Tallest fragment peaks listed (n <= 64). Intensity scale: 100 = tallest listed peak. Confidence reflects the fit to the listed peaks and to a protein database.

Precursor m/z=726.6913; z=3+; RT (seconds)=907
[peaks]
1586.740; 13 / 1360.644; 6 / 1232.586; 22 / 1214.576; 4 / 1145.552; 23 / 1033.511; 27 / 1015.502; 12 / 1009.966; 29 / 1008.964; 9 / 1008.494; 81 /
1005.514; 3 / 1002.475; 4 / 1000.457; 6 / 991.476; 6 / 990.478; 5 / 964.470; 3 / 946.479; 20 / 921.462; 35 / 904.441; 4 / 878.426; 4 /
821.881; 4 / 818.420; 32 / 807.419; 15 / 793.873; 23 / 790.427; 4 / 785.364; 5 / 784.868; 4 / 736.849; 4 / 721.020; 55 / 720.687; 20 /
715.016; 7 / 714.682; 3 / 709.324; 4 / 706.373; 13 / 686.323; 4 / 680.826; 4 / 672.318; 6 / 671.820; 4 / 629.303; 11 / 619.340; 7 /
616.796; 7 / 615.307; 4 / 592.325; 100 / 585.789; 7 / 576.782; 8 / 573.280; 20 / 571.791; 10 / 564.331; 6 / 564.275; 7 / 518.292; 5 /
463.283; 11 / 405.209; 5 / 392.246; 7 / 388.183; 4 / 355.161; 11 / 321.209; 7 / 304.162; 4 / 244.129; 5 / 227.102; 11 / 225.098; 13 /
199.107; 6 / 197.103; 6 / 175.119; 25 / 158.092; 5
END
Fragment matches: y1+ 175.119 | y2+ 304.162 | y3+ 405.209 | y4+ 518.292 | y5+ 619.340 | y6+ 706.373 | y7+ 807.419 | y8+ 921.462 | y9+ 1008.494 | y10+ 1145.552 | y10++ 573.280 | y11+ 1232.586 | y11++ 616.796 | y12+ 1360.644 | y12++ 680.826 | y14+ 1586.740 | y14++ 793.873 | b1+ 392.246 | b2+ 463.283 | b3+ 592.325 | b5+ 818.420 | b6+ 946.479 | b7+ 1033.511 | b8++ 585.789 | b9++ 629.303 | b10++ 686.323 | b11++ 736.849 | b16++ 1002.475 | y1-NH3+ 158.092 | y3-NH3+ 388.183 | y8-NH3+ 904.441 | y9-H2O+ 990.478 | y9-NH3+ 991.476 | y10-H2O++ 564.275 | y11-H2O+ 1214.576 | y12-H2O++ 671.820 | y12-NH3++ 672.318 | y14-H2O++ 784.868 | y14-NH3++ 785.364 | b7-H2O+ 1015.502 | b8-H2O++ 576.782 | b13-H2O++ 821.881 | b14-H2O++ 878.426 | a3+ 564.331 | a5+ 790.427 | a7+ 1005.514 | precursor-H2O+++ 720.687 | precursor-NH3+++ 721.020 | int SH-CO 197.103 | int EP-CO 199.107 | int SH 225.098 | int EP 227.102 | int PEQ 355.161
Assignment: [TMTpro]-SAEPEQSHSNTSTLTER, confident, 99%
Mods: a TMTpro tag on the N-terminus; Chemical formula: C82[13C]7H145N25[15N]2O36; Share of listed intensity explained: 90%; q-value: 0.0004; Protein: Ral GTPase-activating protein subunit alpha-1 (Ralgapa1, Q6GYP7); Organism: Mus musculus; Neutral mass: 2177.052 Da; Order taken from the database: P4-E5

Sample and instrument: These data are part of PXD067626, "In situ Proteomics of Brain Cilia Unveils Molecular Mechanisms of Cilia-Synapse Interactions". The sample was taken from Mus musculus. The sample: extract: streptavidin-enriched biotinylated proteins; fraction: fraction 1. Protease used: trypsin. Fragmentation technique: HCD.